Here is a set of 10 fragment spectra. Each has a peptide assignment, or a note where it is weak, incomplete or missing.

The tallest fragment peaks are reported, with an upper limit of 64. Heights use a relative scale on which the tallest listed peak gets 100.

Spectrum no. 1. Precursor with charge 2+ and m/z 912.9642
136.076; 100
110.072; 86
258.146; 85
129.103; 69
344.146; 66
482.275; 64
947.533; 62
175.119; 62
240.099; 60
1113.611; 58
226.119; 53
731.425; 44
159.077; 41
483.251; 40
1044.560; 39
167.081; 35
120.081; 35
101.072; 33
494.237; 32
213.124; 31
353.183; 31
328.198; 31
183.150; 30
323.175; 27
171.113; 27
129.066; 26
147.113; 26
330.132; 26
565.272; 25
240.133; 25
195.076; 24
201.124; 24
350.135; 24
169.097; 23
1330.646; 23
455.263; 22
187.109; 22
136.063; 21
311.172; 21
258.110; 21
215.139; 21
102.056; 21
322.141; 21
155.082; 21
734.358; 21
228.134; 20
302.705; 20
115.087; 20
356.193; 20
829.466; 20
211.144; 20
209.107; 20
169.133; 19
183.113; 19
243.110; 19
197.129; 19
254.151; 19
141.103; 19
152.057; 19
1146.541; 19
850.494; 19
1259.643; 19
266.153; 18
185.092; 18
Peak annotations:
- y1 +K, 147.11
- y4 +PTH, 482.28
- y9, 947.53
- b2 +SA, 159.08
- b3 +V, 258.15
- y1-H2O, 129.10
- y11-H3PO4, 1113.61
- b3-H2O, 240.13
- int(PPA), 266.15
- int(PPAS), 353.18
- immonium H, 110.07
Proposed sequence: SAVVGSLPS[+79.9663]PPASLPTHK
Conf.: 0.90
Alternative assignments: none found
Intensity explained: 27%
Protein: C2H2-type domain-containing protein (NCU00073, Q7RX77)

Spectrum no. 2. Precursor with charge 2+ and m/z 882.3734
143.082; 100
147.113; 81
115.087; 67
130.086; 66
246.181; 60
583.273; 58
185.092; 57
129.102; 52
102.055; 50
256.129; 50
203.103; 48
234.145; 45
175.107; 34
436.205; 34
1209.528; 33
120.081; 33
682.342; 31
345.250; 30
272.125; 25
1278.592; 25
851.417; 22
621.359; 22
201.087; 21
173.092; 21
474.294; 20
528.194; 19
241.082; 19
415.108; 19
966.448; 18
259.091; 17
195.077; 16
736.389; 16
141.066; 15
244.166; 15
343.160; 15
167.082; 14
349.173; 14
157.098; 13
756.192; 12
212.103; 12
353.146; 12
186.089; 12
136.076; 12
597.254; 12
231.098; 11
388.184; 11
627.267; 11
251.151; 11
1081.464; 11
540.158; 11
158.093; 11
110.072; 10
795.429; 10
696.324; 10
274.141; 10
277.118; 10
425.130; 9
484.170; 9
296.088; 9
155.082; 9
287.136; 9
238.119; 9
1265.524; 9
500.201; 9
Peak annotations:
- y1 +K, 147.11
- y2 +S, 234.15
- y3 +D, 349.17
- y4 +S, 436.21
- y5 +F, 583.27
- y6 +V, 682.34
- y7 +I, 795.43
- b2 +TT, 203.10
- b3 +A, 274.14
- b4 +N, 388.18
- y1-H2O, 129.10
- y1-NH3, 130.09
- y12-H3PO4, 1278.59
- b2-H2O, 185.09
- b3-H2O, 256.13
- a2, 175.11
- int(TAN), 287.14
- immonium F, 120.08
Proposed sequence: TTANPS[+79.9663]SDDIVFSDSK
Conf.: 0.65
Alternative assignments: TTANPSS[+79.9663]DDIVFSDSK, probability 0.35
These differ only in where the modification sits.
Protein: MFS alpha-glucoside transporter (NCU08858, Q7S7L9)

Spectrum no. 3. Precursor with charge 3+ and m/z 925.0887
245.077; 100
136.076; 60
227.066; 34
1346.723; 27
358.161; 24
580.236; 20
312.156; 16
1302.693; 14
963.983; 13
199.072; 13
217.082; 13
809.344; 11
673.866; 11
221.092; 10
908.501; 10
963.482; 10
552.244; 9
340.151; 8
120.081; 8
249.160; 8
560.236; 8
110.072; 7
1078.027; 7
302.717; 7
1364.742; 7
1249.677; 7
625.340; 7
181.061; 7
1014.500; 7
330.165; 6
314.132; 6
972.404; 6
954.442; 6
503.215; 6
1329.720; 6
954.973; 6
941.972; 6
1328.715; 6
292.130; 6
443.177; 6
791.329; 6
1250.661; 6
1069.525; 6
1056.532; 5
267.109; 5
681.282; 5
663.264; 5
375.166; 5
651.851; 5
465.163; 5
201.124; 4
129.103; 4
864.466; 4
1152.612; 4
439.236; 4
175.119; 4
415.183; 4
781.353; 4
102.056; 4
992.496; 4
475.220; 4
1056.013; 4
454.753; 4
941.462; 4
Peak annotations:
- b2 +ED, 245.08
- b3 +I, 358.16
- y1-H2O, 129.10
- y9-H3PO4, 908.50
- y9-H3PO4^2+, 454.75
- y11-H3PO4, 1152.61
- y12-H3PO4, 1249.68
- y12-H3PO4^2+, 625.34
- y13-H3PO4, 1346.72
- y13-H3PO4^2+, 673.87
- y18-H3PO4^2+, 963.48
- y21-H3PO4^2+, 1078.03
- b2-H2O, 227.07
- b3-H2O, 340.15
- b4-H2O, 503.22
- b5-H2O, 560.24
- a1, 102.06
- a2, 217.08
- a3, 330.17
- int(YG), 221.09
- int(EH), 267.11
- int(YGA), 292.13
- int(PTD), 314.13
- int(TPTD), 415.18
- int(PPPF), 439.24
- int(PTDE), 443.18
- int(PTDEH), 580.24
- immonium H, 110.07
- immonium F, 120.08
- immonium Y, 136.08
- y18-H3PO4^2+ isotope, 963.98
Proposed sequence: EDIYGATPTDEHPPPFPPRPTS[+79.9663]SGK
Conf.: 0.35
Alternative assignments: EDIYGATPTDEHPPPFPPRPTSS[+79.9663]GK, probability 0.30; EDIYGATPTDEHPPPFPPRPT[+79.9663]SSGK, probability 0.20
These differ only in where the modification sits.
Protein: DUF500 and UBA/TS-N domain-containing protein (NCU05881, Q7S527)

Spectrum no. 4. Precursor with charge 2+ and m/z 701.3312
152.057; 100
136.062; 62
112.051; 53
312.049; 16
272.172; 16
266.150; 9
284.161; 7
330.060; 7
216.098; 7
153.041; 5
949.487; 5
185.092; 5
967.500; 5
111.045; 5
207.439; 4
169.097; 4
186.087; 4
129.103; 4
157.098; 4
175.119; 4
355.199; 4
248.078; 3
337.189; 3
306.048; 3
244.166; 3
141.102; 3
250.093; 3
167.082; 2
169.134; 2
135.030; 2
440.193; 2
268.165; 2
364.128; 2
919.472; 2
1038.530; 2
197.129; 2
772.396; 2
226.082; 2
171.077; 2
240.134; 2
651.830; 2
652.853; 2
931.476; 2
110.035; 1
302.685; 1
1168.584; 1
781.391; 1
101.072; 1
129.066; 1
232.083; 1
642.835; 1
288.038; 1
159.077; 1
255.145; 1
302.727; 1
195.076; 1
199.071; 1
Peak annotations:
- y1 +R, 175.12
- y2 +P, 272.17
- y10, 967.50
- y11 +A, 1038.53
- b3 +S[+79.9663]PV, 364.13
- y2-NH3, 255.15
- y8-H2O, 781.39
- y10-H2O, 949.49
- b2-H3PO4, 167.08
- b3-H3PO4, 266.15
- b4-H3PO4, 337.19
- b11-H3PO4, 931.48
Proposed sequence: S[+79.9663]PVAPAPAGNSTPR
Conf.: 0.80
Alternative assignments: SPVAPAPAGNS[+79.9663]TPR, probability 0.05
These differ only in where the modification sits.
Protein: RED-like N-terminal domain-containing protein (NCU02054, Q7SDE4)

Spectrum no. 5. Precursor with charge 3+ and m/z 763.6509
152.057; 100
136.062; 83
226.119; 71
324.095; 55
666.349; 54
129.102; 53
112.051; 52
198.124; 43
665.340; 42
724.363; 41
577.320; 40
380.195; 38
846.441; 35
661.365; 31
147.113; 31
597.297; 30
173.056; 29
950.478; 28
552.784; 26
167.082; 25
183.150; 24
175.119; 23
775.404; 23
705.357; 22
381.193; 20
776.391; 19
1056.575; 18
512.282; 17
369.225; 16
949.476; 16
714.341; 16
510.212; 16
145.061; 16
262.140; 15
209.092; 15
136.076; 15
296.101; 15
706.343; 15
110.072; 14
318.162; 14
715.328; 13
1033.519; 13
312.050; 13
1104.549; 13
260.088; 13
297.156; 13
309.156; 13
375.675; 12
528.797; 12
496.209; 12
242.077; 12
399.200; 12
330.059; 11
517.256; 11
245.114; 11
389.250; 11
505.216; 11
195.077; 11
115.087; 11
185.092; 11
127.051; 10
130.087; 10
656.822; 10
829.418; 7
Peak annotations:
- y1 +K, 147.11
- y3 +NK, 389.25
- y6 +GTN, 661.37
- y7 +N, 775.40
- y8 +A, 846.44
- y10 +PI, 1056.58
- y10^2+, 528.80
- y11^2+ +P, 577.32
- b2 +DG, 173.06
- b3 +S, 260.09
- y1-H2O, 129.10
- y1-NH3, 130.09
- y8-NH3, 829.42
- b3-H2O, 242.08
- a2, 145.06
Proposed sequence: DGSDS[+79.9663]PSGSVS[+79.9663]PPIANGTNNKK
Conf.: 0.25
Alternative assignments: DGSDSPS[+79.9663]GSVS[+79.9663]PPIANGTNNKK, probability 0.20; DGSDSPSGS[+79.9663]VS[+79.9663]PPIANGTNNKK, probability 0.15; DGSDS[+79.9663]PS[+79.9663]GSVSPPIANGTNNKK, probability 0.10
These differ only in where the modification sits.

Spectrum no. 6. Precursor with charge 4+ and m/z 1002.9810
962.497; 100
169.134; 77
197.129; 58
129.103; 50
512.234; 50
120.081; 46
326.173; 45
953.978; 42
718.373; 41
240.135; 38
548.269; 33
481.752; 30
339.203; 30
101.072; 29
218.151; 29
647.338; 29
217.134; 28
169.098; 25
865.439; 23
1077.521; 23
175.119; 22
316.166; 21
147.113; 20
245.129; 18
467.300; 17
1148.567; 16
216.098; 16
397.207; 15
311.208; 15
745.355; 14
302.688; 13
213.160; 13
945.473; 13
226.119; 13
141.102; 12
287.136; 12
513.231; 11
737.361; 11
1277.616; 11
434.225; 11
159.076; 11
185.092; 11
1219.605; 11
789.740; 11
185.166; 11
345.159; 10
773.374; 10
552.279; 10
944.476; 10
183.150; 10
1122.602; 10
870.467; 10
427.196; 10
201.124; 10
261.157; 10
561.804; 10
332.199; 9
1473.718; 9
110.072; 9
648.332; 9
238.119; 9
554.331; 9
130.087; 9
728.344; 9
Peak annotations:
- y1 +K, 147.11
- y2 +A, 218.15
- y4 +TD, 434.23
- y5 +N, 548.27
- y6 +V, 647.34
- y7 +A, 718.37
- y8 +F, 865.44
- y9 +P, 962.50
- y9^2+, 481.75
- y10 +D, 1077.52
- y11 +A, 1148.57
- y12 +E, 1277.62
- y14 +PV, 1473.72
- y14^2+, 737.36
- b2 +TG, 159.08
- b3 +Q, 287.14
- y1-H2O, 129.10
- y1-NH3, 130.09
- y2-NH3, 201.12
- y9-H2O, 944.48
- y9-NH3, 945.47
- b5-H2O, 427.20
- b15-H3PO4^2+, 728.34
- b25-H3PO4^2+, 1219.61
- int(PAA), 240.14
- int(PFA), 316.17
- int(PVE), 326.17
- int(PAAV), 339.20
- int(PVEA), 397.21
- int(PVEAD), 512.23
- immonium Q, 101.07
- immonium F, 120.08
Proposed sequence: TGQSATSNRPMS[+79.9663]PASITSQSKPAAVPVEADPFAVNTDAK
Conf.: 0.50
Alternative assignments: TGQS[+79.9663]ATSNRPMSPASITSQSKPAAVPVEADPFAVNTDAK, probability 0.15; TGQSATS[+79.9663]NRPMSPASITSQSKPAAVPVEADPFAVNTDAK, probability 0.10; TGQSAT[+79.9663]SNRPMSPASITSQSKPAAVPVEADPFAVNTDAK, probability 0.05
These differ only in where the modification sits.

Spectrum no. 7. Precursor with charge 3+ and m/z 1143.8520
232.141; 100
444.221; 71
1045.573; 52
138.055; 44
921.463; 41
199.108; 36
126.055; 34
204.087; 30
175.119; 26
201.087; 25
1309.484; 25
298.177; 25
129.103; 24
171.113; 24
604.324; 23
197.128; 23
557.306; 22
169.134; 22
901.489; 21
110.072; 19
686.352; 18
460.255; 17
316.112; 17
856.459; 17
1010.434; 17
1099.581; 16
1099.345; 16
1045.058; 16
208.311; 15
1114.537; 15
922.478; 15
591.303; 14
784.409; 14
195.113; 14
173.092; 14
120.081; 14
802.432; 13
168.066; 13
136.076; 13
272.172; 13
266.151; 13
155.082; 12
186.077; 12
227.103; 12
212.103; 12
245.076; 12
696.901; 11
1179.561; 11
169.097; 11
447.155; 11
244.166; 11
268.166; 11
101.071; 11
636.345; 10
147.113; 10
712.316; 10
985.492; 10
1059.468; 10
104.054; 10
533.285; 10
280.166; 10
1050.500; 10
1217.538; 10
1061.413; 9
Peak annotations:
- y1 +R, 175.12
- y5, 636.35
- y8 +PGM, 921.46
- y9 +E, 1050.50
- y10 +E, 1179.56
- b7-NH3, 712.32
- a1, 101.07
- immonium M, 104.05
- immonium Y, 136.08
Proposed sequence: QMGQGQVVVESTGNLS[+79.9663]PNSSAVEEPGMYLGQR
Conf.: 0.25
Alternative assignments: QMGQGQVVVESTGNLSPNSS[+79.9663]AVEEPGMYLGQR, probability 0.15; QMGQGQVVVESTGNLSPNS[+79.9663]SAVEEPGMYLGQR, probability 0.05; QMGQGQVVVES[+79.9663]TGNLSPNSSAVEEPGMYLGQR, probability 0.05
These differ only in where the modification sits.

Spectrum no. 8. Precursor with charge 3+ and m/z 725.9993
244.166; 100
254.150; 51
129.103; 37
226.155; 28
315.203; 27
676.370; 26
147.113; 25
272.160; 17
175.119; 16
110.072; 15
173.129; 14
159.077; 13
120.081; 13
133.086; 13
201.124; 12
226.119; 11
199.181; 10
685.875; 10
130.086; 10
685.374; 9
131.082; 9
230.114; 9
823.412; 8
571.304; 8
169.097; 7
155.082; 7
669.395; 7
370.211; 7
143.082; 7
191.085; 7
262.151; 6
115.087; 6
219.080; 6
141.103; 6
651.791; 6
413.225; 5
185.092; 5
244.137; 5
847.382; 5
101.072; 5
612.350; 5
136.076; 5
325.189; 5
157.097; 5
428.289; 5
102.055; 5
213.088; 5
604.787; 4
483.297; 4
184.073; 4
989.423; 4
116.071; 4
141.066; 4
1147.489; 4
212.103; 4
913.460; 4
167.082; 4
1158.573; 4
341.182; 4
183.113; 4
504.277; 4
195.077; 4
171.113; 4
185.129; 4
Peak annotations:
- y1 +K, 147.11
- y2 +P, 244.17
- y3 +A, 315.20
- y4 +I, 428.29
- y12^2+, 651.79
- b2 +AS, 159.08
- b3 +I, 272.16
- y1-H2O, 129.10
- y1-NH3, 130.09
- y2-H2O, 226.16
- y9-H3PO4, 913.46
- y17-H3PO4^2+, 847.38
- b2-H2O, 141.07
- b3-H2O, 254.15
- a2, 131.08
- int(AP-CO), 141.10
- int(GP), 155.08
- int(AP), 169.10
- int(SI-CO), 173.13
- int(SI-H2O), 183.11
- int(IA), 185.13
- int(SI), 201.12
- immonium E, 102.06
- immonium H, 110.07
Proposed sequence: ASILSADTDGPHSAS[+79.9663]EEIAPK
Conf.: 0.50
Alternative assignments: ASILSADTDGPHS[+79.9663]ASEEIAPK, probability 0.40
These differ only in where the modification sits.
Protein: Dim2-associated protein 1 (dap-1, V5IMT0)

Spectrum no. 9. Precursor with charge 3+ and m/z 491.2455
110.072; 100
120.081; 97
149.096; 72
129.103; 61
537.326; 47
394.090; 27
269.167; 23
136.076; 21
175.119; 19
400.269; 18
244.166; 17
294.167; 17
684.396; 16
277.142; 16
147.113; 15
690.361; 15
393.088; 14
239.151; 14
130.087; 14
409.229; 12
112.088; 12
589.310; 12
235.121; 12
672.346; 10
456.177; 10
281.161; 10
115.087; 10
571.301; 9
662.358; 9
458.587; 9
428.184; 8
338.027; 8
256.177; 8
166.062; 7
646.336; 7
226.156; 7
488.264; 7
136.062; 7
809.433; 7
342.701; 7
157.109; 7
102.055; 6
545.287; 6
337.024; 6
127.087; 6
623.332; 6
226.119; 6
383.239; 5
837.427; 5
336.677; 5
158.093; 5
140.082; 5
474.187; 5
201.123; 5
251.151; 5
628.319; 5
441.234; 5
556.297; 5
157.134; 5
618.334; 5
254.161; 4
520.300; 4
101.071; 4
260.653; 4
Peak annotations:
- y1 +K, 147.11
- y2 +P, 244.17
- y3 +R, 400.27
- y4 +H, 537.33
- y4^2+, 269.17
- y5 +F, 684.40
- y5^2+, 342.70
- b2 +VR, 256.18
- y1-H2O, 129.10
- y1-NH3, 130.09
- y2-H2O, 226.16
- y3-NH3, 383.24
- y4-NH3, 520.30
- y4-NH3^2+, 260.65
- b2-NH3, 239.15
- b2-NH3^2+, 120.08
- b4-H3PO4, 488.26
- b5-H3PO4, 589.31
- b6-H3PO4, 690.36
- b7-H3PO4, 837.43
- prec-H3PO4^3+, 458.59
- int(RP), 254.16
- int(HR), 294.17
- int(FHR), 441.23
- immonium H, 110.07
- immonium R-NH3, 112.09
- immonium Y, 136.08
Proposed sequence: VRYS[+79.9663]TTFHRPK
Conf.: 0.70
Alternative assignments: VRYST[+79.9663]TFHRPK, probability 0.25
These differ only in where the modification sits.
Protein: 60S ribosomal protein L25 (NCU06226, Q7SBS9)

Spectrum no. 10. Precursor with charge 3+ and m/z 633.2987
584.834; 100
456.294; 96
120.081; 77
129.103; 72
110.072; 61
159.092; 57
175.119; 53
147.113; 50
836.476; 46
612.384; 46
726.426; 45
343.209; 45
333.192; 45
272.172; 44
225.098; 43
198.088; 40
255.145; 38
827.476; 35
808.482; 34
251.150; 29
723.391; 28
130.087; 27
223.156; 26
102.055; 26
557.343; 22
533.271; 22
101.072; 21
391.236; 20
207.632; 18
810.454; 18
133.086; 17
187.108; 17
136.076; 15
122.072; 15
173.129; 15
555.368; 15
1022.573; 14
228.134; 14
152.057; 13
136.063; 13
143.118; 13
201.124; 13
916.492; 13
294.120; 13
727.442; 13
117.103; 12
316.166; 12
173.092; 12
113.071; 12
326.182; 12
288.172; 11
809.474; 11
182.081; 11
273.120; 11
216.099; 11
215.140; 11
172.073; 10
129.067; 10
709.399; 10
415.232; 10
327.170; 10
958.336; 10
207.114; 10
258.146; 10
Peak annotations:
- y1 +R, 175.12
- y2 +P, 272.17
- y3 +A, 343.21
- y4 +L, 456.29
- y5 +V, 555.37
- y6 +G, 612.38
- y7 +N, 726.43
- y8 +T, 827.48
- b2 +SH, 225.10
- b9, 958.34
- y2-NH3, 255.15
- y3-NH3, 326.18
- y7-NH3, 709.40
- y8-NH3, 810.45
- b3-H3PO4, 294.12
- int(SGL), 258.15
- int(TNG), 273.12
- immonium H, 110.07
- immonium F, 120.08
Proposed sequence: SHS[+79.9663]STSFSGLTNGVLAPR
Conf.: 0.45
Alternative assignments: SHSSTS[+79.9663]FSGLTNGVLAPR, probability 0.20; SHSS[+79.9663]TSFSGLTNGVLAPR, probability 0.15; SHSST[+79.9663]SFSGLTNGVLAPR, probability 0.10
These differ only in where the modification sits.
Protein: Kinesin-like protein KIF22 (NCU05028, Q7RX60)

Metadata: Organism(s): Neurospora crassa. For digestion, trypsin was used. Source instrument: Q Exactive.